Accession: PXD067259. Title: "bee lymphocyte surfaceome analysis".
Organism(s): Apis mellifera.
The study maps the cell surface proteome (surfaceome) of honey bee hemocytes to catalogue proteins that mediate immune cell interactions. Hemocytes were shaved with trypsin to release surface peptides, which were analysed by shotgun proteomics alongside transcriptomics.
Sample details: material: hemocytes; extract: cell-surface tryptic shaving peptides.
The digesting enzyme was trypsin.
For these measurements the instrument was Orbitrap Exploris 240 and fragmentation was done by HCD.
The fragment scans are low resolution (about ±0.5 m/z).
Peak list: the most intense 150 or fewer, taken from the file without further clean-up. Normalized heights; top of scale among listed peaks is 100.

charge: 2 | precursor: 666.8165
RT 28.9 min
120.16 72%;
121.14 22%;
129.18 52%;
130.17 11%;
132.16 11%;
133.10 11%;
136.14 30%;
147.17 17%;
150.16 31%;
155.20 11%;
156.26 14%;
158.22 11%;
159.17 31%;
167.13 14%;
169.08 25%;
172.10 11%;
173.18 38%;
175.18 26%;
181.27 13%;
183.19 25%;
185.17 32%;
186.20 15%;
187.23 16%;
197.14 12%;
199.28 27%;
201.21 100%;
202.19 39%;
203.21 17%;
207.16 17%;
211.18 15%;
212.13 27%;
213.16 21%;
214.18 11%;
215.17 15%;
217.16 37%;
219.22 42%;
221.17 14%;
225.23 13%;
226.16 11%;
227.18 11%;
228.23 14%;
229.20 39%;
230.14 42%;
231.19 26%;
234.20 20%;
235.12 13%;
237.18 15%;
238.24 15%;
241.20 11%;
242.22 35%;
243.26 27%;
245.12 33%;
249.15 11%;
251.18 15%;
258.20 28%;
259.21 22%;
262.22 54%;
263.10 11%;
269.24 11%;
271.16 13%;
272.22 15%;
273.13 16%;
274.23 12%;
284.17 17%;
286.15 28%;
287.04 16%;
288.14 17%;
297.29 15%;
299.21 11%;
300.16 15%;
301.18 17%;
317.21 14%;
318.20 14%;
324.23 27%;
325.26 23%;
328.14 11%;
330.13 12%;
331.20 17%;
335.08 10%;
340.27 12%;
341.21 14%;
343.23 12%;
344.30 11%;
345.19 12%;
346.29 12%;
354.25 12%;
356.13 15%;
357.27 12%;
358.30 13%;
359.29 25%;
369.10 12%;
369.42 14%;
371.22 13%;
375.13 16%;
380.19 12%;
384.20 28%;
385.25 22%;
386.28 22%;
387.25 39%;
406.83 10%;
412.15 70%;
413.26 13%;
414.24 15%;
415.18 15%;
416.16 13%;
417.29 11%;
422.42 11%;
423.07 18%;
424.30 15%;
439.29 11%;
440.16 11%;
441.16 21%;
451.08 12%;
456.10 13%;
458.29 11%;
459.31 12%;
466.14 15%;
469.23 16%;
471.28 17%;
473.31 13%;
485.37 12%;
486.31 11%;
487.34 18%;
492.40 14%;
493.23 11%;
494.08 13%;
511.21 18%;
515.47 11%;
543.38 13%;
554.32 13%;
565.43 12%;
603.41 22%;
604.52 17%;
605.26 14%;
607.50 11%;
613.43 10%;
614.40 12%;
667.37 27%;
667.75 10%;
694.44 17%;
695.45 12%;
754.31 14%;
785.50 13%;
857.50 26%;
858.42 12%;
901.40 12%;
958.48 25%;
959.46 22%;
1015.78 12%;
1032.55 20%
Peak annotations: 175.18 y1+, 694.44 y6+, 857.50 y7+, 958.48 y8+, 262.22 b2+, 375.13 b3+, 245.12 b2-NH3+, 458.29 b4-H2O+, 459.31 b4-NH3+, 234.20 a2+, 136.14 imm Y, 858.42 y7+ M+1
Interpretation: FNLTYEASMTR
Est. probability: 90%
Modifications: none
Elemental formula: C58H89N15O19S
Explained intensity: 10%
Protein: carnitine O-palmitoyltransferase (LOC550695, A0A7M7KYL4)
Position in protein: 604-614
Taxon: Apis mellifera
Order not fixed by the main ion series: F1-N2, E6-T10